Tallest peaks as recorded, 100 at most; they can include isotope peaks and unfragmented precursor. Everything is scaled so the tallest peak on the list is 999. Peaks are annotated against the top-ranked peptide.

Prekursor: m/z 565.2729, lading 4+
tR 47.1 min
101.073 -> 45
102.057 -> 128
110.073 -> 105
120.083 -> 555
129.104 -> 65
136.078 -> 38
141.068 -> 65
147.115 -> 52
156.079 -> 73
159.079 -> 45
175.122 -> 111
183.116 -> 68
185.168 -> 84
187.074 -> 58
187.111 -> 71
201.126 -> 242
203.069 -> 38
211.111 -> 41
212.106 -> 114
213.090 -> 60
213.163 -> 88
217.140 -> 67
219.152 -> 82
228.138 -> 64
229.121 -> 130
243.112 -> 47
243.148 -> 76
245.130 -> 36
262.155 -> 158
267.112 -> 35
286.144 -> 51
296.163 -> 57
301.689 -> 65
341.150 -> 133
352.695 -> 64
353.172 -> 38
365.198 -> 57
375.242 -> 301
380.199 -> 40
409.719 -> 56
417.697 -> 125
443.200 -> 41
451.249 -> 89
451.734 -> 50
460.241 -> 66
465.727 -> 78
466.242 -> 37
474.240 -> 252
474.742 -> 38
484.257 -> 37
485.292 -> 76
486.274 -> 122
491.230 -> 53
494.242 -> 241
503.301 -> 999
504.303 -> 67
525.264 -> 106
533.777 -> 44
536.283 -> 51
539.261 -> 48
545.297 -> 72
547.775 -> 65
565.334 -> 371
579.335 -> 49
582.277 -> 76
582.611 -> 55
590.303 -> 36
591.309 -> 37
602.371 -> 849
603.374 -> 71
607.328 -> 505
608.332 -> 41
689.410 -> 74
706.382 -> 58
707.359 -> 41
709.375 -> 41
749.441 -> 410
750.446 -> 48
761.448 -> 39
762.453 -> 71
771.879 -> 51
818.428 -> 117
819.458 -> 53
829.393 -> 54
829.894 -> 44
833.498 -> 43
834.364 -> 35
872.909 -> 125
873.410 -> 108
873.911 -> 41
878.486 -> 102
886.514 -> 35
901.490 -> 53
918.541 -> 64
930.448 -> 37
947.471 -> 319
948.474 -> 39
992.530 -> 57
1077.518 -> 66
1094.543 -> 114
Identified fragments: 101.07 -> Imm-Q | 102.06 -> Imm-E | 110.07 -> Imm-H | 156.08 -> y1 | 159.08 -> a2 | 187.07 -> b2 | 243.11 -> y2 | 286.14 -> b3 | 466.24 -> y4-H2O | 484.26 -> y4 | 536.28 -> y9(2+) | 582.28 -> y15(3+) | 582.61 -> y15(3+) M+1 | 591.31 -> y10-H2O(2+) | 707.36 -> y12(2+) | 771.88 -> y13(2+) | 829.39 -> y14(2+) | 829.89 -> y14(2+) M+1 | 872.91 -> y15(2+) | 873.41 -> y15(2+) M+1 | 873.91 -> y15(2+) M+2
ID: ADVEVSDEDVQHELAHLQSH (90%)
Modifications: none; Mass error: +16.7 ppm; Explained intensity: 12%; Bonds covered: 10 of 19

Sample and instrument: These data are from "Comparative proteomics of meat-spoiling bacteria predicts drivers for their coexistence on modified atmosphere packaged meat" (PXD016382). Experimental condition: material: bacterial cells; medium: meat simulation medium; time: exponential growth phase. Protein cleavage by trypsin. Peptides were fragmented with HCD and the spectra were recorded on Q Exactive HF-X.